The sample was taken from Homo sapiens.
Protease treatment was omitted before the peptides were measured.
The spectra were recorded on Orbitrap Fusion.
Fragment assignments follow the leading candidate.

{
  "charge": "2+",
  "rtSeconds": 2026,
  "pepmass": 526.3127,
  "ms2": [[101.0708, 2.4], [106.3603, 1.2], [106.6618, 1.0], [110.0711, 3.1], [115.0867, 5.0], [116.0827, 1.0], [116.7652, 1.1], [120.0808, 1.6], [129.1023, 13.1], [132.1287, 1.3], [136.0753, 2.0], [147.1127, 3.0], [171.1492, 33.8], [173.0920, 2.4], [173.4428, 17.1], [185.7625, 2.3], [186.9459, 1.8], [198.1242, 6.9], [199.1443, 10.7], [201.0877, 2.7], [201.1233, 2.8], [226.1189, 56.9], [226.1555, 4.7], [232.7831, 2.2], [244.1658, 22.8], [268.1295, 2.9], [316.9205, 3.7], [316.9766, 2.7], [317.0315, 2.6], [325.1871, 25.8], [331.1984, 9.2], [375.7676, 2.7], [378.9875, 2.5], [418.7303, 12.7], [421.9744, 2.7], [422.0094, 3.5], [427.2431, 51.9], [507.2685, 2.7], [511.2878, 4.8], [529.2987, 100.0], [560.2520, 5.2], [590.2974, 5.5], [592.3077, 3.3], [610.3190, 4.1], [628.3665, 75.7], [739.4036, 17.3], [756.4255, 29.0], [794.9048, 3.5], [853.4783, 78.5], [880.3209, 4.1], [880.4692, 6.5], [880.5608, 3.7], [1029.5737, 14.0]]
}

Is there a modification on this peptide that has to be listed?
Nope.

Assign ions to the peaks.
101.0708	imm(Q)
129.1023	y(1)-H2O
147.1127	y(1)
171.1492	a(2)
198.1242	internal PQ-CO
199.1443	b(2)
226.1189	internal PQ
226.1555	y(2)-H2O
244.1658	y(2)
325.1871	internal VPQ
331.1984	y(3)
418.7303	y(8)-NH3^2
427.2431	y(8)^2
511.2878	y(5)-H2O
529.2987	y(5)
610.3190	internal PQVPTS
628.3665	y(6)
739.4036	y(7)-NH3
756.4255	y(7)
853.4783	y(8)

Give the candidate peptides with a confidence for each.
VVPQVPTSPK, 0.99

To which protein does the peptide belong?
Ras-associated and pleckstrin homology domains-containing protein 1 (RAPH1, Q70E73), residues 1147 to 1156.

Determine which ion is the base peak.
The identity of the m/z 529.2987 peak is y(5): the last 5 residues (PTSPK), charge 1+.

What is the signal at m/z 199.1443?
At m/z 199.1443 the ion is b(2), which denotes the first 2 residues (VV), charge 1+.

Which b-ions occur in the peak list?
b2.